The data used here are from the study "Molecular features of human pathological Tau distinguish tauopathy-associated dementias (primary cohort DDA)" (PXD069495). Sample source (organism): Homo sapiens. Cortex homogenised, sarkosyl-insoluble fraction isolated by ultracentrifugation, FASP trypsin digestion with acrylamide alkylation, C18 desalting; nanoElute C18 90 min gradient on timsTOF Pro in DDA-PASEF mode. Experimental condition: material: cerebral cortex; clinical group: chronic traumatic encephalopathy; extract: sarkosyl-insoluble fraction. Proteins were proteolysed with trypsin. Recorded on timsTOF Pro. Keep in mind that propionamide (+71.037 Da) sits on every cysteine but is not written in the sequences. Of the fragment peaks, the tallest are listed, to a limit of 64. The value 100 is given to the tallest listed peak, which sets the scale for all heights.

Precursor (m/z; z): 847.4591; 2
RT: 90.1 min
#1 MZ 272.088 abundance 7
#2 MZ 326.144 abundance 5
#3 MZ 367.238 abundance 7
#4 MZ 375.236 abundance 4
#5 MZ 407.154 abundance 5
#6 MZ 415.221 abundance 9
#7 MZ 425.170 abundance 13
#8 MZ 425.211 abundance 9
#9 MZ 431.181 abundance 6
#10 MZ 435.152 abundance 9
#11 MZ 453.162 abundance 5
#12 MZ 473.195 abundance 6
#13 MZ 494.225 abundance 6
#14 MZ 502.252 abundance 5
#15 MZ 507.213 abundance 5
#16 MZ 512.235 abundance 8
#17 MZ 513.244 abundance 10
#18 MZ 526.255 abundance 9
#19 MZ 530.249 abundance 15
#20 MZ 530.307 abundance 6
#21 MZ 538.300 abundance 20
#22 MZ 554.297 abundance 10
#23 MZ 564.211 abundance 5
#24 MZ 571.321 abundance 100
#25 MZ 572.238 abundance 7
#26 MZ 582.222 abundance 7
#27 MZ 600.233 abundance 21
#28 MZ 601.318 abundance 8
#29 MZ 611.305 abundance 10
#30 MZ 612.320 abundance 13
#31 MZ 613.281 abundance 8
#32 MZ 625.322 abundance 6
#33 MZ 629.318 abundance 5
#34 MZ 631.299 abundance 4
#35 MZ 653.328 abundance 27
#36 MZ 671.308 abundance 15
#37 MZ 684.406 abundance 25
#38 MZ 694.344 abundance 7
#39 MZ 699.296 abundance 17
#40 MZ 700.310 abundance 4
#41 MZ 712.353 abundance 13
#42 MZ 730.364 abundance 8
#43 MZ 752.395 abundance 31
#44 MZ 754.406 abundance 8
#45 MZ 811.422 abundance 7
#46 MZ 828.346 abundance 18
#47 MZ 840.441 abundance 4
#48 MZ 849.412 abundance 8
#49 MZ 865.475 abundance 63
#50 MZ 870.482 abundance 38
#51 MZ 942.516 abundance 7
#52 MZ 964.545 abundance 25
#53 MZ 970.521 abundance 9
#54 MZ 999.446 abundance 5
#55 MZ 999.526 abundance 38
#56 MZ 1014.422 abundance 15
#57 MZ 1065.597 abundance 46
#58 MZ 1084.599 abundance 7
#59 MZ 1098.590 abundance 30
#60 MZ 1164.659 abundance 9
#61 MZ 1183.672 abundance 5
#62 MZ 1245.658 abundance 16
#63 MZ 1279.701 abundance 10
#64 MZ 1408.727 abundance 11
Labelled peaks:
m/z 375.236: y3
m/z 415.221: b4
m/z 431.181: int(SVED)
m/z 502.252: a5
m/z 512.235: b5-H2O
m/z 530.249: b5
m/z 538.300: y4
m/z 601.318: a6
m/z 611.305: b6-H2O
m/z 629.318: b6
m/z 653.328: y5
m/z 712.353: b7-H2O
m/z 730.364: b7
m/z 752.395: y6
m/z 754.406: y13^2
m/z 811.422: b8-H2O
m/z 865.475: y7
m/z 942.516: b9
m/z 964.545: y8
m/z 1065.597: y9
m/z 1164.659: y10
m/z 1279.701: y11
m/z 1408.727: y12
Candidate: VSVEDVTVLVDYTVR
ID confidence: 99%
Modified residues: none; Chemical formula: C75H124N18O26; Theoretical neutral mass: 1692.8934 Da; Matched intensity: 39%; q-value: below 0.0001; Protein: Receptor-type tyrosine-protein phosphatase alpha (PTPRA, P18433); Protein positions: 367-381; Taxon: Homo sapiens